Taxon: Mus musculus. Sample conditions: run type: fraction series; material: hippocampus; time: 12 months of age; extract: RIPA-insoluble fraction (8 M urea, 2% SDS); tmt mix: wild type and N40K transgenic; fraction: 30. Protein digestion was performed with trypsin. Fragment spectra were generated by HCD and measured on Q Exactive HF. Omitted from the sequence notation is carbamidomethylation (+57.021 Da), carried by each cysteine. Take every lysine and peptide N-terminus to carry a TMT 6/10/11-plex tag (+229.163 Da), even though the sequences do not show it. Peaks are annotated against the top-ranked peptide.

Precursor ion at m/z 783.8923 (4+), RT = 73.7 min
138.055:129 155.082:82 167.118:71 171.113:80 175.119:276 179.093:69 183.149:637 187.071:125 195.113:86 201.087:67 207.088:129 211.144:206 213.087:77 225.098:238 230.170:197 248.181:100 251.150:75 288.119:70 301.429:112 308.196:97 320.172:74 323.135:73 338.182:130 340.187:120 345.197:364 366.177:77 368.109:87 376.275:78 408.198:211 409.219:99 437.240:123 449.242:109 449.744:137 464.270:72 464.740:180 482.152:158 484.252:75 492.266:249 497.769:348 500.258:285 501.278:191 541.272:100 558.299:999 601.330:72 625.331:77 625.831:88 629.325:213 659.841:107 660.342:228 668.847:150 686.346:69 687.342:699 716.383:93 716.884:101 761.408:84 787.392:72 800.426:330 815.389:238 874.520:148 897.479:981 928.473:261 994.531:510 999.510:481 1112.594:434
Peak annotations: [(175.119, "y1 +R"), (501.278, "y5"), (558.299, "y6 +G"), (687.342, "y7 +E"), (800.426, "y8 +I"), (897.479, "y9 +P"), (449.242, "y9^2"), (994.531, "y10 +P"), (497.769, "y10^2"), (345.197, "b1 +D"), (492.266, "b2 +F"), (629.325, "b3 +H"), (686.346, "b4 +G"), (815.389, "b5 +E"), (408.198, "b5^2"), (928.473, "b6 +L"), (464.740, "b6^2"), (999.510, "b7 +A"), (500.258, "b7^2"), (1112.594, "b8 +L"), (625.331, "b9^2 +H"), (668.847, "b10^2 +S"), (484.252, "y5-NH3"), (541.272, "y6-NH3"), (659.841, "b10-H2O^2"), (716.383, "b11-H2O^2"), (464.270, "a2"), (601.330, "a3"), (787.392, "a5"), (155.082, "int(GP)"), (167.118, "int(PP-CO)"), (183.149, "int(PI-CO)"), (187.071, "int(GE)"), (195.113, "int(PP)"), (201.087, "int(AE)"), (207.088, "int(HS-H2O)"), (211.144, "int(PI)"), (225.098, "int(HS)"), (251.150, "int(LH)"), (288.119, "int(AES)"), (308.196, "int(PPI)"), (320.172, "int(LHS-H2O)"), (338.182, "int(LHS)"), (340.187, "int(PIE)"), (409.219, "int(ALHS)"), (437.240, "int(PPIE)"), (230.170, "cleaved tag"), (625.831, "b9^2 isotope"), (716.884, "b11-H2O^2 isotope")]
Shortlist:
1. DFHGELALHSLAESDGETPPIEGPGATR [0.99]
Chemical formula: C133[13C]4H211N36[15N]O47
Matched intensity: 87%
Bonds covered: 17 of 27
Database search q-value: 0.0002
Protein match: Microtubule-associated serine/threonine-protein kinase 1 (Mast1, Q9R1L5)
Residues: 1299-1326
Organism: Mus musculus